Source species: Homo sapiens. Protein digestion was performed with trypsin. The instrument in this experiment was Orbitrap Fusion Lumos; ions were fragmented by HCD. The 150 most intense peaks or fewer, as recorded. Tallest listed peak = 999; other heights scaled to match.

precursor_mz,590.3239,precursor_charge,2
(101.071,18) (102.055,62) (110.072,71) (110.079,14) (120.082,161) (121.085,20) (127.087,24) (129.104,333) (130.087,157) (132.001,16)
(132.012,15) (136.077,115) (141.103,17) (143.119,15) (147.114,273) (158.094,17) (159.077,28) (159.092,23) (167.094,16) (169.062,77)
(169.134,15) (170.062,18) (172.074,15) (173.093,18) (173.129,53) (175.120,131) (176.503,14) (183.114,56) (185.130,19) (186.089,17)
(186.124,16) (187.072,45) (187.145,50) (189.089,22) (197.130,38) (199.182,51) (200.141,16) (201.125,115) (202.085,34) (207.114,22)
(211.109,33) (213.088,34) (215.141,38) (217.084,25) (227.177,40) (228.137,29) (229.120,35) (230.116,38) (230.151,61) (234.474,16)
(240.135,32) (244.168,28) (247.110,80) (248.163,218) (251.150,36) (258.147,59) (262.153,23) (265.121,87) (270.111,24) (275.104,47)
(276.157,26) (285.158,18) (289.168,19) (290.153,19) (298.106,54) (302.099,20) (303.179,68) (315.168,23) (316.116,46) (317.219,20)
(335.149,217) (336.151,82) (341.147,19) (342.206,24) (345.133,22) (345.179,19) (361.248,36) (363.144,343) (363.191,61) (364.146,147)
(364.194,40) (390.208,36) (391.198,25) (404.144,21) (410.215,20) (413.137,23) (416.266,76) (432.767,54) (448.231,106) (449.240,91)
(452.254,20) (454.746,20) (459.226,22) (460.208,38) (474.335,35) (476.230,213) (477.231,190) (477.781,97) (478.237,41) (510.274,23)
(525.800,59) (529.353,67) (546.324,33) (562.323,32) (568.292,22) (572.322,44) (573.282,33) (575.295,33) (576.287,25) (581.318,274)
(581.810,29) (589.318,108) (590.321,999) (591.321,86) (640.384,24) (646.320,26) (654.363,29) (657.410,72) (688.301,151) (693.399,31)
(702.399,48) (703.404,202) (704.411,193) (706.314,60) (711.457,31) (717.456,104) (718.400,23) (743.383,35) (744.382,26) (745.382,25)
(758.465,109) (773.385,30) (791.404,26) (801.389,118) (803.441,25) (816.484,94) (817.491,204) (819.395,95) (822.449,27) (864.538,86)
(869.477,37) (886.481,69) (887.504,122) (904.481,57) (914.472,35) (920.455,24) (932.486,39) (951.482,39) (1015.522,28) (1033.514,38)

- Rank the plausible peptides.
  EGQ(deam)FKDIITK
ID confidence: firm

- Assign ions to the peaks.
  102.055 a(1), 120.082 immonium F, 121.085 immonium F iso1, 129.104 y(1)-H2O, 130.087 y(1)-NH3, 147.114 y(1), 159.077 a(2), 169.062 b(2)-H2O, 187.072 b(2), 230.151 y(2)-H2O, 248.163 y(2), 298.106 b(3)-H2O, 316.116 b(3), 342.206 int. DII, 361.248 y(3), 391.198 int. FKD, 432.767 y(7)^2, 474.335 y(4), 525.800 y(9)^2, 581.318 precursor-H2O^2, 581.810 precursor-NH3^2, 590.321 precursor^2, 688.301 b(6)-H2O, 706.314 b(6), 717.456 y(6), 791.404 a(7), 801.389 b(7)-H2O, 819.395 b(7), 904.481 a(8), 914.472 b(8)-H2O, 932.486 b(8), 1015.522 b(9)-H2O

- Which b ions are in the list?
  b2, b3, b6, b7 and b8.

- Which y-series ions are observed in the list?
  y1, y2, y3, y4, y6, y7 and y9.

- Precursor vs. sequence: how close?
  Taking 590.3164 as the calculated m/z, the error equals +12.7 ppm.

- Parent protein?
  Clathrin heavy chain 2 (CLTCL1, P53675), residues 1388 to 1397 (not unique: other genes encoding it, 1).